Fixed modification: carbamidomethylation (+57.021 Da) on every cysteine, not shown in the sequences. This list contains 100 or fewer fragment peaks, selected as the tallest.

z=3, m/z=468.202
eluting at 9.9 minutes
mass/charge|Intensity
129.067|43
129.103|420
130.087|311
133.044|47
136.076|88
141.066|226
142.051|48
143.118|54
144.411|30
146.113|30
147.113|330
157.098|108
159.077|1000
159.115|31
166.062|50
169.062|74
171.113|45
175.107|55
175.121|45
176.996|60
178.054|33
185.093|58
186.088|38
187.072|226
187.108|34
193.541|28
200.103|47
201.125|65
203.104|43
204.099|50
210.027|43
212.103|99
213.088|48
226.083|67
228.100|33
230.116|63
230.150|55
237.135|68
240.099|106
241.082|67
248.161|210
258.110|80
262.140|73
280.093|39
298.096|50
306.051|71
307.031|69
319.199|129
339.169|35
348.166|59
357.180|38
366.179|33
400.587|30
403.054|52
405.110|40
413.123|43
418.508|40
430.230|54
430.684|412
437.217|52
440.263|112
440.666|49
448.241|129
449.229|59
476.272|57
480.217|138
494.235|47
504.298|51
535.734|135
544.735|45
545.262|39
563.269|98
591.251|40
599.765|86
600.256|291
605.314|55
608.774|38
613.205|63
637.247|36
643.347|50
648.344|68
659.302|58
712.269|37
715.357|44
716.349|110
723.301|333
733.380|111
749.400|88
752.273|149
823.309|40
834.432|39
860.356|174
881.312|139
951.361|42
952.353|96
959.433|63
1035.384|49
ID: DAQEVHCDEATK - 0.99
Calculated mass: 1401.5831 Da
Intensity explained: 60%
Backbone bonds with an ion: 10 of 11
Precursor neutral mass: 1401.584 Da
Peak identities:
y1-H2O 129.10
y1-NH3 130.09
C(cam) immonium 133.04
y1 147.11
a2 159.08
b2-H2O 169.06
b2 187.07
internal AQ 200.10
internal QE-CO 230.12
y2-H2O 230.15
internal VH 237.14
internal QE-H2O 240.10
y2 248.16
internal QE 258.11
internal HC 298.10
y3 319.20
internal QEV-H2O 339.17
internal EVH-H2O 348.17
internal QEV 357.18
internal EVH 366.18
internal CDE 405.11
internal HCD 413.12
y4-H2O 430.23
y7^2+ 430.68
y4 448.24
y8^2+ 480.22
internal QEVH 494.24
y9-H2O^2+ 535.73
y9^2+ 544.74
y5-H2O 545.26
y5 563.27
y10-H2O^2+ 599.77
y10-NH3^2+ 600.26
y10^2+ 608.77
y6 723.30
b7-NH3 823.31
y7 860.36
y8 959.43

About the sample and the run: In terms of species, the sample is from Homo sapiens. Sample details: material: subcutaneous abdominal adipose tissue; clinical group: morbid obesity; time: baseline (at surgery). Digestion was done with trypsin. Measured on Q Exactive HF (HCD).